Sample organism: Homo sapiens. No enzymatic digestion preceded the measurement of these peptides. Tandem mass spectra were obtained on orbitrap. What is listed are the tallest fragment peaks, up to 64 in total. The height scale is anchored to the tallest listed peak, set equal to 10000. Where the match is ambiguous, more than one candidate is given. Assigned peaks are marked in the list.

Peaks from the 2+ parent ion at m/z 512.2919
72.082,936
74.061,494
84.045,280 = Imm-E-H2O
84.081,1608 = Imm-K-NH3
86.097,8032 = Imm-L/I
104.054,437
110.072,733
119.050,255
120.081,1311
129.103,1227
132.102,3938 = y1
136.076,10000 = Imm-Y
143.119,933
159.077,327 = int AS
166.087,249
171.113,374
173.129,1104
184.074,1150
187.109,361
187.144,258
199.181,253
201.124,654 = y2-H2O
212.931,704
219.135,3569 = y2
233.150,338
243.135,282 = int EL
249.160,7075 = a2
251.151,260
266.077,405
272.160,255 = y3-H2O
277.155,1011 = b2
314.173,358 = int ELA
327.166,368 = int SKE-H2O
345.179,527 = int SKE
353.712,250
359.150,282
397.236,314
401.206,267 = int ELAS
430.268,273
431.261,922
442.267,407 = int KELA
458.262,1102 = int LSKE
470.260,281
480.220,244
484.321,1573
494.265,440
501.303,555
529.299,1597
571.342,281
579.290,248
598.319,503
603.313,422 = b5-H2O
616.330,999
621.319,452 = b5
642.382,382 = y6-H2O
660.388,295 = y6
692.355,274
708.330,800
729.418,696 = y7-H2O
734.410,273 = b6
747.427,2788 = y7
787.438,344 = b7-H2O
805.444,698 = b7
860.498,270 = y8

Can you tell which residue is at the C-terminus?
Leucine or isoleucine (L/I)

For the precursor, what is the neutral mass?
Subtract 1.00728 from the m/z and multiply the result by 2: 1022.569 Da.

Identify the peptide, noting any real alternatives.
YLSKELASL - 99%